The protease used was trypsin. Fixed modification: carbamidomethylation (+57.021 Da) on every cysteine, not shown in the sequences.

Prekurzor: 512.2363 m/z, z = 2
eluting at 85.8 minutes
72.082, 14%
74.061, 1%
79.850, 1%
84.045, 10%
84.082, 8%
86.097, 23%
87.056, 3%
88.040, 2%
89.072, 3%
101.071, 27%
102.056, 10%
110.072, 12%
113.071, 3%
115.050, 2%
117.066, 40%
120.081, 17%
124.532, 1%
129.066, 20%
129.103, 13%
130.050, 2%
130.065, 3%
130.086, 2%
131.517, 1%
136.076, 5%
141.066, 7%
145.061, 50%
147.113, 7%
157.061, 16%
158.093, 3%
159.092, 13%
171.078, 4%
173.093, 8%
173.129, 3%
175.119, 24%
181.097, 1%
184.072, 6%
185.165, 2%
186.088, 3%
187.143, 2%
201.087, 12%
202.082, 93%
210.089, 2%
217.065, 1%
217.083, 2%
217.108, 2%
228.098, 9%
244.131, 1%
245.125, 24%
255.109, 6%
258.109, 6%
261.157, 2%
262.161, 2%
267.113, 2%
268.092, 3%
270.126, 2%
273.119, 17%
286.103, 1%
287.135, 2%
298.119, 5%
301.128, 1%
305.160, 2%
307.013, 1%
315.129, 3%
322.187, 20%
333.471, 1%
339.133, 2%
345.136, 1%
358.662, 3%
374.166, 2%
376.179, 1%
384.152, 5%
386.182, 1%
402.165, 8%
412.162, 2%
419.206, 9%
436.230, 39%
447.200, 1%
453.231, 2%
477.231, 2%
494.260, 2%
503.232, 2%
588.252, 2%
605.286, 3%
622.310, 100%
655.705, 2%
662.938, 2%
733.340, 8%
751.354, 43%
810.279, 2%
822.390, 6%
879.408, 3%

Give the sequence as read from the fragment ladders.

The precursor ion at m/z 512.2363 carries charge 2+, so its neutral mass is 1022.458 Da.

The y-ion series, read from the C-terminus, with a start of 19.018 (water plus a proton):
y1 175.119: +156.101 = R
y2 322.187: +147.068 = F
y3 436.230: +114.043 = N
y4 622.310: +186.080 = W
y5 751.354: +129.044 = E
y6 822.390: +71.036 = A
y7 879.408: +57.018 = G
The whole peptide (MH+) lies 144.06 above the last y ion, matching possibly G + S

The b series is read from the N-terminus and starts from a proton (1.007):
b2 145.061: +144.054 = possibly G + S
b3 202.082: +57.021 = G
b4 273.119: +71.037 = A
b5 402.165: +129.046 = E

So far the sequence reads [gap 144.054]GAEWNFR, with masses in place of the unread parts.

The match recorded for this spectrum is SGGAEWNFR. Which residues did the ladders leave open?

The gap of 144.054 is SG, calculated 144.053.
The peptide's calculated mass is 1022.457 Da.

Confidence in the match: 0.99
Annotation: 175.119 y1, 322.187 y2, 436.230 y3, 622.310 y4, 751.354 y5, 376.179 y5^2+, 822.390 y6, 879.408 y7, 145.061 b2, 202.082 b3, 273.119 b4, 402.165 b5, 158.093 y1-NH3, 305.160 y2-NH3, 419.206 y3-NH3, 605.286 y4-NH3, 733.340 y5-H2O, 184.072 b3-H2O, 255.109 b4-H2O, 384.152 b5-H2O, 117.066 a2, 245.125 a4, 374.166 a5, 503.232 precursor-H2O^2+, 101.071 int(GA-CO), 115.050 int(GG), 129.066 int(GA), 173.093 int(AE-CO), 186.088 int(GGA), 201.087 int(AE), 258.109 int(GAE), 301.128 int(WN), 315.129 int(GGAE), 84.045 immonium E-H2O, 87.056 immonium N, 102.056 immonium E, 120.081 immonium F, 159.092 immonium W